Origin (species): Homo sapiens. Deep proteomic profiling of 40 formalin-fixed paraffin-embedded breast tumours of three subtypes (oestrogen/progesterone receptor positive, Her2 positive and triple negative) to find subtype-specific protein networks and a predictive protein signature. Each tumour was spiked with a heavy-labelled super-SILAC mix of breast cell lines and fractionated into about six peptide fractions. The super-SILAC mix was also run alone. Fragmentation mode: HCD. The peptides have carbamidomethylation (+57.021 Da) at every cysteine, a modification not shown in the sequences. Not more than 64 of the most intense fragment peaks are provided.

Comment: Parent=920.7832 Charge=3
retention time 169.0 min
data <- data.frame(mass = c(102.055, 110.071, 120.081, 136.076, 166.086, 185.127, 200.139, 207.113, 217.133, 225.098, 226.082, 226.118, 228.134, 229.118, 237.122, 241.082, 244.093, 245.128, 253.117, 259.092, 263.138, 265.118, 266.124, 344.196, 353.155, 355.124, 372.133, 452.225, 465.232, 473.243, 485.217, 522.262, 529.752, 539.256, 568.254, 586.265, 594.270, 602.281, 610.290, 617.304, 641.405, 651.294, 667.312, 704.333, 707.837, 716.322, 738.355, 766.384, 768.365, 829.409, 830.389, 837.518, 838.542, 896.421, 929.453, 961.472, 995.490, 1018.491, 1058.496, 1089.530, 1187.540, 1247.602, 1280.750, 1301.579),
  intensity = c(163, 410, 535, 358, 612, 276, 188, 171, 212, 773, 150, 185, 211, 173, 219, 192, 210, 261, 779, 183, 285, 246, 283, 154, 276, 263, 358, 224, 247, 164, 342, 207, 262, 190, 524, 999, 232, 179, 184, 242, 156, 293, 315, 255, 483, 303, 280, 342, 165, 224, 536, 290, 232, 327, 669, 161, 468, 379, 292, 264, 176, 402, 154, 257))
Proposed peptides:
  SHM[+15.9949]LTPFVEENLVSAAGGSISHQVSF, firm, 99%
Monoisotopic mass: 2759.3225 Da
Precursor error: +1.9 ppm
Organism: Homo sapiens
Order not fixed by the main ion series: S1-H2, P6-F7, S14-A15, G18-I20, H22-V24
Peaks accounted for:
166.09: y1
253.12: y2
617.30: y5
704.33: y6
961.47: y9
1018.49: y10
1089.53: y11
1247.60: y13
225.10: b2
372.13: b3
485.22: b4
586.27: b5
830.39: b7
929.45: b8
465.23: b8(2+)
1058.50: b9
529.75: b9(2+)
1187.54: b10
594.27: b10(2+)
1301.58: b11
651.29: b11(2+)
707.84: b12(2+)
522.26: b5-64
568.25: b5-18
766.38: b7-64
200.14: internal NL-28
217.13: internal PF-28
226.08: internal EN-18
228.13: internal NL
229.12: internal VE
241.08: internal EE-18
244.09: internal EN
245.13: internal PF
259.09: internal EE
266.12: internal HQ
344.20: internal PFV
353.16: internal SHQ
452.23: internal SHQV
602.28: internal PFVEE
716.32: internal PFVEEN
102.06: imm E
110.07: imm H
120.08: imm F